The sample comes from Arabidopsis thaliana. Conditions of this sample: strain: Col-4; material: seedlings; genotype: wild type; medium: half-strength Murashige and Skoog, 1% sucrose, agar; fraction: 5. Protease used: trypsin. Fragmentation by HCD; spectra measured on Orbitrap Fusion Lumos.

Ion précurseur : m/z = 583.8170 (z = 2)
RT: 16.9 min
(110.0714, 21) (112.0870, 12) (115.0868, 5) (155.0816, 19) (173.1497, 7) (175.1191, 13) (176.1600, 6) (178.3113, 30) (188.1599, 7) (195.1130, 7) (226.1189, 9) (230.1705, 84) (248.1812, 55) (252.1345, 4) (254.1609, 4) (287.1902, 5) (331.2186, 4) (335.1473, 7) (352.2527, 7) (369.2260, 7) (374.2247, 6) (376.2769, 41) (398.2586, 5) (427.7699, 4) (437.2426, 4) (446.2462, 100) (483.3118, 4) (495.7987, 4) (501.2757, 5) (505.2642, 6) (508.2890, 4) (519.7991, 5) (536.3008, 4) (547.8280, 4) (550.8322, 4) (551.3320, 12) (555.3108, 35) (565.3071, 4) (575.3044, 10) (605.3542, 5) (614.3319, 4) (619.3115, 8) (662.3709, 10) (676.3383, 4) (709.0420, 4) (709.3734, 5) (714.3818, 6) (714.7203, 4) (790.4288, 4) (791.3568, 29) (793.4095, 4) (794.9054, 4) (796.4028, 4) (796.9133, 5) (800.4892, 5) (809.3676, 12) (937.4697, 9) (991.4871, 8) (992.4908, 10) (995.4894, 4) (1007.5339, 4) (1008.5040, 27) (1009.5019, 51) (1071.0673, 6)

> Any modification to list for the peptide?
Yes. On the peptide: a TMT 6/10/11-plex tag on the N-terminus and a TMT 6/10/11-plex tag on K7.

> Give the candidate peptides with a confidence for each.
(tmt)-GSMNGDK(tmt)
Assignment confidence: 99%

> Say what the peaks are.
376.2769	y1
662.3709	y4
793.4095	y5
287.1902	b1
374.2247	b2
505.2642	b3
619.3115	b4
676.3383	b5
791.3568	b6
575.3044	parent-NH3²⁺
230.1705	whole tag

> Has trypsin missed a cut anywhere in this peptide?
None.